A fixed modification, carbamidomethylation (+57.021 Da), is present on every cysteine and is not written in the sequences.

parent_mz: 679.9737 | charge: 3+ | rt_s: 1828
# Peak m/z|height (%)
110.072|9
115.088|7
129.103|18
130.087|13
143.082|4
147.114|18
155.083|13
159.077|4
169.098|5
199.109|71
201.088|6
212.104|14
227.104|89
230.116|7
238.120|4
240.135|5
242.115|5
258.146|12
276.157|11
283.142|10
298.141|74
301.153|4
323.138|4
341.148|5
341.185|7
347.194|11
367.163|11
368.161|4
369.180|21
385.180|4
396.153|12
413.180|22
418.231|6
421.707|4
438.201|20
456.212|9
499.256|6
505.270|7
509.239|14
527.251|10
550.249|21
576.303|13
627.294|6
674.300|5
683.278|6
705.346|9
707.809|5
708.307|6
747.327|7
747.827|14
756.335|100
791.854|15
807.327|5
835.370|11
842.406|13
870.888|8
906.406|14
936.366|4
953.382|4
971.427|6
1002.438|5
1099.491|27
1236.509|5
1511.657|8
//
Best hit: PEAASAPGSGNPCHEASAAQ(deam)K
Estimated confidence: near certain
Modified residues: deamidation on Q20; Calculated mass: 2036.8858 Da; Error: +6.6 ppm; Backbone bonds with an ion: 16 of 20; Protein: Dermcidin (DCD, P81605); Protein positions: 22-42; Precursor neutral mass: 2036.899 Da; Order not shown by the fragments: P1-E2, G8-N11
Peak annotations: y15 2+ (756.335); b2 (227.104); b3 (298.141); a2 (199.109); y10 (1099.491); PGSGN internal (413.180); b4 (369.180); y10 2+ (550.249); b5-H2O (438.201); y1-H2O (129.103); y1 (147.114); y16 2+ (791.854); y15-NH3 2+ (747.827); NP internal (212.104); y19 2+ (906.406); b6-H2O (509.239); y8 (842.406); y1-NH3 (130.087); PG internal (155.083); y6 (576.303); y2-H2O (258.146); y3 (347.194); y17 2+ (835.370); y2 (276.157); b6 (527.251); imm. H (110.072); y7 (705.346); b5 (456.212); y15 (1511.657); y18 2+ (870.888); AAS internal (230.116); a4 (341.185); y15-H2O 2+ (747.327); y5 (505.270); AA-CO internal (115.088); EA internal (201.088); a6 (499.256); y4 (418.231); y14 2+ isotope (708.307); precursor-NH3 3+ (674.300); y14 2+ (707.809); y9 (1002.438); PGS internal (242.115); AP internal (169.098); y8 2+ (421.707); AASA internal (301.153); AS internal (159.077); AA internal (143.082)

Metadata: The sample derives from Homo sapiens. Sample details: method: Q Exactive, LC-MS/MS. Dissociation method: HCD.